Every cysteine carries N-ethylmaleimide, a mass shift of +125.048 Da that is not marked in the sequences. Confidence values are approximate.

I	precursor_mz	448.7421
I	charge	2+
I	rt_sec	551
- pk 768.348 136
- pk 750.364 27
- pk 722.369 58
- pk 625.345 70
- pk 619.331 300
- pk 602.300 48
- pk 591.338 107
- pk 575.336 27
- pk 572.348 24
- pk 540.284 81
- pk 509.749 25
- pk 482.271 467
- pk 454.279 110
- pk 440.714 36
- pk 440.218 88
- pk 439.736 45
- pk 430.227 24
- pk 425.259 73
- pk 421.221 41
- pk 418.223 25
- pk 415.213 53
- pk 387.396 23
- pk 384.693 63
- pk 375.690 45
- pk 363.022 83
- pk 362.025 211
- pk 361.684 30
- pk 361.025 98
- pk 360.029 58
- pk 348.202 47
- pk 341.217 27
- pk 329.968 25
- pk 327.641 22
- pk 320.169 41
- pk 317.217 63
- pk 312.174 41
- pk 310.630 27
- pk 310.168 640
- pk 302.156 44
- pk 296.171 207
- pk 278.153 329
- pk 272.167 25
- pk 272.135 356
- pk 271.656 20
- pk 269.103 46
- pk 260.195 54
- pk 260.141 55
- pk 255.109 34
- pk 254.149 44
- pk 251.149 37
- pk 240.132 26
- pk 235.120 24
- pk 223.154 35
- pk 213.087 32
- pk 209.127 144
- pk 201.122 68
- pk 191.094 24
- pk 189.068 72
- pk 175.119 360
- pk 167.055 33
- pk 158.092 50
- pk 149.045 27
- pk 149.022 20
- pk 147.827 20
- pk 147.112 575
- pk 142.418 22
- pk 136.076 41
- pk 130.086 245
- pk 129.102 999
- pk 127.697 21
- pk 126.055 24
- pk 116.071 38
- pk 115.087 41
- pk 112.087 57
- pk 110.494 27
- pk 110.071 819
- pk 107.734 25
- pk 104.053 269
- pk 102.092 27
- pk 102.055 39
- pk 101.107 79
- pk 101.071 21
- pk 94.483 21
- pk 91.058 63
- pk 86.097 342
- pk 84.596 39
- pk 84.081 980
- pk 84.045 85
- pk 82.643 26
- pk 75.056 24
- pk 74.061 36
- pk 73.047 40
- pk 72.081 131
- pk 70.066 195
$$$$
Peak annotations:
147.112 y(1)
278.153 y(2)
415.213 y(3)
625.345 y(5)
272.135 b(2)
482.271 b(4)
619.331 b(5)
310.168 b(5)²⁺
750.364 b(6)
375.690 b(6)²⁺
129.102 y(1)-H2O
130.086 y(1)-NH3
260.141 y(2)-H2O
722.369 y(6)-H2O
361.684 y(6)-H2O²⁺
255.109 b(2)-NH3
602.300 b(5)-NH3
454.279 a(4)
591.338 a(5)
439.736 p-H2O²⁺
213.087 internal DP
223.154 internal LH-CO
251.149 internal LH
348.202 internal PLH
70.066 imm P
84.081 imm K-NH3
86.097 imm L/I
101.107 imm K
104.053 imm M
110.071 imm H
112.087 imm R-NH3
Interpretation: RDPLHMK
Match confidence: probable
Modified residues: none
Molecular formula: C38H65N13O10S
Theoretical neutral mass: 895.4698 Da
Mass error: -0.2 ppm
Intensity explained: 68%
Cleavages seen: 4 of 6
Protein: Reticulon 4 interacting protein 1 (Rtn4ip1, A0ABK0LH61)
Species: Rattus norvegicus
Precursor neutral mass: 895.470 Da

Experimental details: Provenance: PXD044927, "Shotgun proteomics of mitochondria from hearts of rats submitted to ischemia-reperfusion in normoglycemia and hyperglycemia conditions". Derived from Rattus norvegicus. The sample was digested using trypsin. The measurements were made on Q Exactive HF.